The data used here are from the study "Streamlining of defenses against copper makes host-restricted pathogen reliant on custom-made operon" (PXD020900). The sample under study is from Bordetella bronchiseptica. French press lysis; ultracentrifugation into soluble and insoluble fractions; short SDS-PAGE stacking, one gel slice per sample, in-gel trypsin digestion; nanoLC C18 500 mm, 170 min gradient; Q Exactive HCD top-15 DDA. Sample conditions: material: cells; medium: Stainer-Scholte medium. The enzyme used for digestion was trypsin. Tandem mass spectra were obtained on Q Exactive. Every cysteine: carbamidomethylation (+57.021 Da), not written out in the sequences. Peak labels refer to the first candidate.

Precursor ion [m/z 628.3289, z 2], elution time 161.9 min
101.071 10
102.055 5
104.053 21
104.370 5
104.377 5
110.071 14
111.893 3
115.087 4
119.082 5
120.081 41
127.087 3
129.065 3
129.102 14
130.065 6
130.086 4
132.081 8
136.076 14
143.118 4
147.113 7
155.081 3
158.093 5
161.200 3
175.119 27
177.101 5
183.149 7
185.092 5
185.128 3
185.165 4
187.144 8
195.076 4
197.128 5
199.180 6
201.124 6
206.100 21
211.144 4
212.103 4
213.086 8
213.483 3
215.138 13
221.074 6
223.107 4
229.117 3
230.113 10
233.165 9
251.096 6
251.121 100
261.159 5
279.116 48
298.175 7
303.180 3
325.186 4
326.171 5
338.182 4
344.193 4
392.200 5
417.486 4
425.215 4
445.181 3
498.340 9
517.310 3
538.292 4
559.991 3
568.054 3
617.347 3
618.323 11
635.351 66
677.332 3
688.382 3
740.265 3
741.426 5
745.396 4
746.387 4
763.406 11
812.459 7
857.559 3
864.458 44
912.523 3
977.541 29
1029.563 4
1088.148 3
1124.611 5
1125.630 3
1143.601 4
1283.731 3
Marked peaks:
- imm. Q, 101.071
- imm. M, 104.053
- imm. F, 120.081
- imm. Y, 136.076
- y1-NH3, 158.093
- y1, 175.119
- internal PL-CO, 183.149
- internal IT-CO, 187.144
- internal IT-H2O, 197.128
- internal LS, 201.124
- internal PL, 211.144
- internal TQ-H2O, 212.103
- internal IT, 215.138
- internal TQ, 230.113
- internal FI-CO, 233.165
- a2, 251.121
- internal FI, 261.159
- b2, 279.116
- internal PLS, 298.175
- y2, 338.182
- b3, 392.200
- y3, 425.215
- y4, 538.292
- y5-NH3, 618.323
- y5, 635.351
- y6-H2O, 745.396
- y6-NH3, 746.387
- y6, 763.406
- y7, 864.458
- y8, 977.541
- y9, 1124.611
Best hit: MFITQPLSYR
How sure: firm
Mods: none | Molecular formula: C58H90N14O15S | Calculated mass: 1254.6431 Da | Share of listed intensity explained: 67% | Residues whose order the peaks leave open: none